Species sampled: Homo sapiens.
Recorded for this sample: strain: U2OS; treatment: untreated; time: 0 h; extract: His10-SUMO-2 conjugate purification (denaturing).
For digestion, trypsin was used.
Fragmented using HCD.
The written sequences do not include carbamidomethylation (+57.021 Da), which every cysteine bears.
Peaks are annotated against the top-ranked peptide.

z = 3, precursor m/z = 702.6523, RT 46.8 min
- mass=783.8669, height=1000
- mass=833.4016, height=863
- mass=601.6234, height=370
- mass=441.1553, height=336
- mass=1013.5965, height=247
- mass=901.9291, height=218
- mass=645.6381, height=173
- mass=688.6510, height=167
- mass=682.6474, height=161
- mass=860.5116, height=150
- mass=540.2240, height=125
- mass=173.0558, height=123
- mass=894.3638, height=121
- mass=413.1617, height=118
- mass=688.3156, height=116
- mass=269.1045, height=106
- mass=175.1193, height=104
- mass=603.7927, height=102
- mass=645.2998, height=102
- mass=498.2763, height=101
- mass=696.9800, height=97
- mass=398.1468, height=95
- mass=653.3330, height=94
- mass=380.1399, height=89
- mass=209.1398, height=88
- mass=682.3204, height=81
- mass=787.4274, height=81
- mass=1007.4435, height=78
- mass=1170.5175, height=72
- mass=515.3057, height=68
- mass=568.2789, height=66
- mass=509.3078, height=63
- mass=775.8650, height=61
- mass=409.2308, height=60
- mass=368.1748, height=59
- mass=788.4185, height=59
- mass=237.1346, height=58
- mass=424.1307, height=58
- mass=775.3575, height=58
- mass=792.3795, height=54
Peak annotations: {"175.12": "y1", "515.31": "y4", "568.28": "y10 2+", "603.79": "y11 2+", "653.33": "y12 2+", "783.87": "y14 2+", "833.40": "y15 2+", "901.93": "y16 2+", "601.62": "y16 3+", "645.30": "y17 3+", "173.06": "b1", "441.16": "b3", "540.22": "b4", "498.28": "y4-NH3", "787.43": "y7-NH3", "775.36": "y14-NH3 2+", "413.16": "a3", "696.98": "p-NH3 3+", "209.14": "internal HV-CO", "237.13": "internal HV", "269.10": "internal MH", "368.17": "internal MHV", "645.64": "y17 3+ 13C", "775.87": "y14-NH3 2+ 13C"}
Ranking:
1. (carb)-EMHVCTVAGCNAAFPSRR (very high, 99%)
Modifications: carbamylation on the N-terminus
Molecular formula: C85H136N30O27S3
Calculated mass: 2104.9353 Da
Precursor mass error: -0.1 ppm
Protein: Zinc finger protein basonuclin-2 (BNC2, Q6ZN30)
Protein positions: 859-876
Protein's organism: Homo sapiens
Measured neutral mass: 2104.935 Da
Stretches of unproven order: C5-T6, G9-F14, P15-R17